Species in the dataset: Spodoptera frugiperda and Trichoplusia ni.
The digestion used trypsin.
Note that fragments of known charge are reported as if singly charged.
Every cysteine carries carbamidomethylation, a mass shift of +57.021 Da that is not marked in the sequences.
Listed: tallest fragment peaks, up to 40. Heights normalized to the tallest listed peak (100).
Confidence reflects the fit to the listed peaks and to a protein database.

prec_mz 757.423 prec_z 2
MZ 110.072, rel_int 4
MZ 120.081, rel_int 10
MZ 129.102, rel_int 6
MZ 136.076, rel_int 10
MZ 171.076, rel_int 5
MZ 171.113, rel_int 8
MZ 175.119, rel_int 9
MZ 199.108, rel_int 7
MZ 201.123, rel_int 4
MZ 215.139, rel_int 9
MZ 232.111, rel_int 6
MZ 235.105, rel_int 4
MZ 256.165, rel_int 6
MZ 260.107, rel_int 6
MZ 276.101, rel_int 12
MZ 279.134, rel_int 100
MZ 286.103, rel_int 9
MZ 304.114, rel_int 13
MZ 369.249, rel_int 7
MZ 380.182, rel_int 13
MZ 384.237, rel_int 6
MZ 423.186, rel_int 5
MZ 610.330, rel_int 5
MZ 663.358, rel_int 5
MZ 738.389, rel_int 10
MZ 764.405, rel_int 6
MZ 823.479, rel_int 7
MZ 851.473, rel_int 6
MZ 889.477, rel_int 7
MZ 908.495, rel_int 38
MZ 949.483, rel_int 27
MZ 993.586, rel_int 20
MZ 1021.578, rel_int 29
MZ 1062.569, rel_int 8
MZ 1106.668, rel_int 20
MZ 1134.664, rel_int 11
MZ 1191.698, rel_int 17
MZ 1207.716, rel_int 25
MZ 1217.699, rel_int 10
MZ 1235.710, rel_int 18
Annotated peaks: [(279.13, "y2"), (908.50, "b9"), (1021.58, "b10"), (1207.72, "a12"), (1106.67, "a11"), (993.59, "a10"), (1235.71, "b12"), (380.18, "y3"), (1134.66, "b11"), (136.08, "imm Y"), (738.39, "b7"), (1217.70, "b12-H2O"), (215.14, "internal IT"), (171.11, "internal IG"), (199.11, "internal TP"), (823.48, "a8"), (851.47, "b8"), (384.24, "b4"), (610.33, "b6")]
Peptide call: AGVRPEQIGIITPY
Conf.: very strong
Alternative assignments: nothing close
Chemical formula: C69H112N18O20
Calculated monoisotopic mass: 1512.8300 Da
Backbone bonds with an ion: 8 of 13
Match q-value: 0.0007
Precursor neutral mass: 1512.831 Da
Termini: one end was not made by the enzyme